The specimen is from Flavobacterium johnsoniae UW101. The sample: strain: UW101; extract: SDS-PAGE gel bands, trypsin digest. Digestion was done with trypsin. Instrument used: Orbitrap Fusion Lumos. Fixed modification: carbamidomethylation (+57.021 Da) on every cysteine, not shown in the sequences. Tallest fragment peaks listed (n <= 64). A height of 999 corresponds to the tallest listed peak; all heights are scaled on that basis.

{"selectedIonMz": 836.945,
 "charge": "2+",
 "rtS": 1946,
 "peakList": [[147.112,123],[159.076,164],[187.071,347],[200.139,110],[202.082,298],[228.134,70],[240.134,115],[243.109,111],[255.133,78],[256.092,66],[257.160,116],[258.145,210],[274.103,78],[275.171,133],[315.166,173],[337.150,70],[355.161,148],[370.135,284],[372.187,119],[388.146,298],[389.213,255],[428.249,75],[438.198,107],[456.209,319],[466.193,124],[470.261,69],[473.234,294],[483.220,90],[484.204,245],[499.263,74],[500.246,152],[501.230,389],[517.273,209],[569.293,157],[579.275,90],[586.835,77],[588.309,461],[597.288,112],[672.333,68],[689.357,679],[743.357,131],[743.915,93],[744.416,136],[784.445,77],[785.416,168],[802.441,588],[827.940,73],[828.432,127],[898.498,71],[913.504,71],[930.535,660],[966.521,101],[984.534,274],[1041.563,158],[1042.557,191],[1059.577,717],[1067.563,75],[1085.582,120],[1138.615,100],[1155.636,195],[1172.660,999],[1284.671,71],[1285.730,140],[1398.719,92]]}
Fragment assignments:
ion	m/z
y10	1172.66
y9	1059.58
y6	689.36
y8	930.54
y7	802.44
y5	588.31
b5	501.23
b2	187.07
int SN	202.08
b4	388.15
a5	473.23
b4-H2O	370.14
b9	984.53
y3	389.21
b5-NH3	484.20
y2-NH3	258.15
y4	517.27
y10-NH3	1155.64
y9-NH3	1042.56
int SNI	315.17
y7-NH3	785.42
a2	159.08
y9-H2O	1041.56
y4-NH3	500.25
y13 2+ 13C	744.42
y2	275.17
b7	743.36
parent-NH3 2+	828.43
y1	147.11
b10	1085.58
y3-NH3	372.19
y2-H2O	257.16
b6-NH3	597.29
int QN	243.11
int NI-CO	200.14
b9-H2O	966.52
b11-H2O	1138.62
y13 2+	743.92
b13	1398.72
b5-H2O	483.22
b3	274.10
y10 2+	586.84
int SNIL	428.25
b10-H2O	1067.56
y4-H2O	499.26
parent-H2O 2+	827.94
b12	1284.67
y8-NH3	913.50
int NI	228.13
int NILE	470.26
y6-NH3	672.33
b3-H2O	256.09
Putative IDs:
#1 GESNILEKITAQNQK | 0.99
Mods: none
Calculated mass: 1671.8792 Da
Protein: Heavy metal efflux pump, CzcA family (Fjoh_4462, A5FBE9)
Residues: 1206-1220
Species: Flavobacterium johnsoniae